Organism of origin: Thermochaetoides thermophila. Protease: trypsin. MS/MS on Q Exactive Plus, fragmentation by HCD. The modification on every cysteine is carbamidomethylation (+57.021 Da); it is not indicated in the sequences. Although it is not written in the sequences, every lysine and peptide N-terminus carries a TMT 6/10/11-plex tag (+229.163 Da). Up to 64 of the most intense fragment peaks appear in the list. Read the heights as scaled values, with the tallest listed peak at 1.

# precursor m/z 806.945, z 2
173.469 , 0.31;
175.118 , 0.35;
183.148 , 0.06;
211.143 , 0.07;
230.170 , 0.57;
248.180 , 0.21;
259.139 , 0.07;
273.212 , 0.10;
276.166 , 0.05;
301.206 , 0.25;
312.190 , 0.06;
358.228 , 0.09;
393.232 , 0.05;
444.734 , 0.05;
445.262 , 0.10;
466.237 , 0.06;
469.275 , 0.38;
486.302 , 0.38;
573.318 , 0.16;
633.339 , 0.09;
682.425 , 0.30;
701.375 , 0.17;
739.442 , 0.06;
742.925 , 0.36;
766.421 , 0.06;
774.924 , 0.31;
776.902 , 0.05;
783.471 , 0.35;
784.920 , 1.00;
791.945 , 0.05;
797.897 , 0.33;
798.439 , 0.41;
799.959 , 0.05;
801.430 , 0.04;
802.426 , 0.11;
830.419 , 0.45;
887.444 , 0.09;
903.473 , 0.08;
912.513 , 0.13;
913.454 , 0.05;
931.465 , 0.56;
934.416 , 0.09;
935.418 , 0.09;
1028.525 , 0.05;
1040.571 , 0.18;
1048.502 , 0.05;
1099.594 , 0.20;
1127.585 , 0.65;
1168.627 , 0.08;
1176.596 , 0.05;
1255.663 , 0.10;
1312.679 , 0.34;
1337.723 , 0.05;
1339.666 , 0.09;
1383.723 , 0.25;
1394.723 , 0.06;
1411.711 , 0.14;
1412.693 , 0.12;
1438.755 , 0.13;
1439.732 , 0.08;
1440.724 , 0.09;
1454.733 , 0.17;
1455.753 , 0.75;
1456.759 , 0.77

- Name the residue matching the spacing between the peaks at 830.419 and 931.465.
  The step is 101.046; threonine (T) has residue mass 101.048 and matches it.

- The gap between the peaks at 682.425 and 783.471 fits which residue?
  The gap is 101.046, which matches threonine (T), residue mass 101.048.

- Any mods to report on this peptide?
  Negative.

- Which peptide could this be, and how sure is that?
  AGSQQETPVPLTR
Match confidence: 0.99

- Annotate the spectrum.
  175.118 [y1 +R]; 276.166 [y2 +T]; 486.302 [y4 +PL]; 682.425 [y6 +PV]; 783.471 [y7 +T]; 912.513 [y8 +E]; 1040.571 [y9 +Q]; 1168.627 [y10 +Q]; 1255.663 [y11 +S]; 1312.679 [y12 +G]; 301.206 [b1 +A]; 358.228 [b2 +G]; 445.262 [b3 +S]; 573.318 [b4 +Q]; 701.375 [b5 +Q]; 830.419 [b6 +E]; 931.465 [b7 +T]; 1028.525 [b8 +P]; 1127.585 [b9 +V]; 1337.723 [b11 +PL]; 259.139 [y2-NH3]; 469.275 [y4-NH3]; 913.454 [b7-H2O]; 273.212 [a1]; 802.426 [a6]; 903.473 [a7]; 1099.594 [a9]; 798.439 [prec-NH3++]; 183.148 [internal-PL-CO]; 211.143 [internal-PL]; 312.190 [internal-PLT]; 230.170 [tag ion]